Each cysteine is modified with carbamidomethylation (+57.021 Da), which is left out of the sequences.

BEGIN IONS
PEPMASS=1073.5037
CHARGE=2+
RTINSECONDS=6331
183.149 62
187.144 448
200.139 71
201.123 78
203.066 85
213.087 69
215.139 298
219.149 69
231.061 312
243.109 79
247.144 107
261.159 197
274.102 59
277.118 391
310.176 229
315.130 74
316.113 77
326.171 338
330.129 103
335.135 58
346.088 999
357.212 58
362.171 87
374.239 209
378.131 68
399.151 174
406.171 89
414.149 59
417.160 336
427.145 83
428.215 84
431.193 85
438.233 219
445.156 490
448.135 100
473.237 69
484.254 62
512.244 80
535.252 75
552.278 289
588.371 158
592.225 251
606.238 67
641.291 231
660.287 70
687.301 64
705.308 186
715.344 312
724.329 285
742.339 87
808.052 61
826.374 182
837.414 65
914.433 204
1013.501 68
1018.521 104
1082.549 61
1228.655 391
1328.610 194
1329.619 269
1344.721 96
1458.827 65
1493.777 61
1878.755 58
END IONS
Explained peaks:
y2 +YK: 310.176
y4 +GA: 438.233
y5 +N: 552.278
y6 +Y: 715.344
y8 +AQ: 914.433
y9 +V: 1013.501
y12 +GEE: 1328.610
b2 +DD: 231.061
b3 +D: 346.088
b4 +V: 445.156
b5 +F: 592.225
b6 +L: 705.308
y5-NH3: 535.252
y7-NH3: 826.374
b4-H2O: 427.145
b6-H2O: 687.301
a2: 203.066
a4: 417.160
internal-VF-CO: 219.149
internal-NGA: 243.109
internal-VF: 247.144
internal-FL: 261.159
internal-GEE: 316.113
internal-DDV: 330.129
internal-YNG: 335.135
internal-DVF: 362.171
internal-QYN: 406.171
internal-EVAQ: 428.215
y12 isotope: 1329.619
ID: DDDVFLIGEEVAQYNGAYK (99%)
Modified residues: none
Chemical formula: C96H140N22O34
Bond coverage: 12 of 18
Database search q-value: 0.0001
Species: Saccharomyces cerevisiae
Observed mass: 2144.993 Da
Order not fixed by the main ion series: G8-E10, A12-Q13, G16-A17, Y18-K19

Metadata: The sample analysed here came from Saccharomyces cerevisiae. Baker's yeast strains (wild type, RPN4 deletion, and reduced-proteasome PRE1 promoter mutant) were exposed briefly to ethanol. The proteomes were compared to see how the ubiquitin-proteasome system and Rpn4 shape the ethanol stress response. Recorded for this sample: medium: YPD. Protein digestion was performed with trypsin. Data were collected on Q Exactive HF.